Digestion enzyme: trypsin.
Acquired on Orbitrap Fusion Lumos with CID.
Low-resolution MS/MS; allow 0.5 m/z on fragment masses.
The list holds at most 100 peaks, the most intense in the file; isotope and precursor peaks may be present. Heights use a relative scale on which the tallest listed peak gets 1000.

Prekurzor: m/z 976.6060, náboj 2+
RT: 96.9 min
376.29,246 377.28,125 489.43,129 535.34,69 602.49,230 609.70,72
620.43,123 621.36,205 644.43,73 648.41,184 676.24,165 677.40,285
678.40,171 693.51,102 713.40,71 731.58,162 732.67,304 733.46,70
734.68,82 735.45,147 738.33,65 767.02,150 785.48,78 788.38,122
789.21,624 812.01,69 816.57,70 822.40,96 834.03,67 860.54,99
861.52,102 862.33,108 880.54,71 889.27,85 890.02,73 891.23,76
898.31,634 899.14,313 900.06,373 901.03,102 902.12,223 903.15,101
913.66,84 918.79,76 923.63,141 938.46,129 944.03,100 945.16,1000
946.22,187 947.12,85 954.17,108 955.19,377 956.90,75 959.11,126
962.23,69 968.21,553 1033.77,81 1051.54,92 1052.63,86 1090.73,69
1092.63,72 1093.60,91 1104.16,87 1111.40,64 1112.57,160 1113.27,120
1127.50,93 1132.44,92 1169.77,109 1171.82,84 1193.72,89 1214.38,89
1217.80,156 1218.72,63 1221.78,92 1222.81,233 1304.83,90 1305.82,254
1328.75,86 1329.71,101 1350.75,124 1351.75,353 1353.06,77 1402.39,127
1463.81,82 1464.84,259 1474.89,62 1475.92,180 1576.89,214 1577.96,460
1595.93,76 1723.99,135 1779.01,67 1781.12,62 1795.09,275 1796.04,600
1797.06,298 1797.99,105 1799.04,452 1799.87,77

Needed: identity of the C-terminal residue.
Lysine (K)

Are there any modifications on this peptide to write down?
Modified: yes (a TMT 6/10/11-plex tag on the N-terminus, a TMT 6/10/11-plex tag on K6 and a TMT 6/10/11-plex tag on K11).

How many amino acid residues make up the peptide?
The peptide is 11 residues long.

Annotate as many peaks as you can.
b9++ 732.67; y1+ 376.29; y3+ 602.49; b10+ 1576.89; b4+ 648.41; y4+ 731.58; y6+ 1217.80; b5+ 735.45; y2+ 489.43; b8+ 1350.75; a4+ 620.43; y5+ 860.54; b7+ 1221.78; y7+ 1304.83; b9+ 1463.81; b6+ 1092.63; y6++ 609.70; y4-H2O+ 713.40; b3+ 535.34; y6+ iso1 1218.72; y9+ 1474.89

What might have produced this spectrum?
[+229.1629]-FTGLSK[+229.1629]EELLK[+229.1629] [99%]

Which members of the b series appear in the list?
b3, b4, b5, b6, b7, b8, b9 and b10.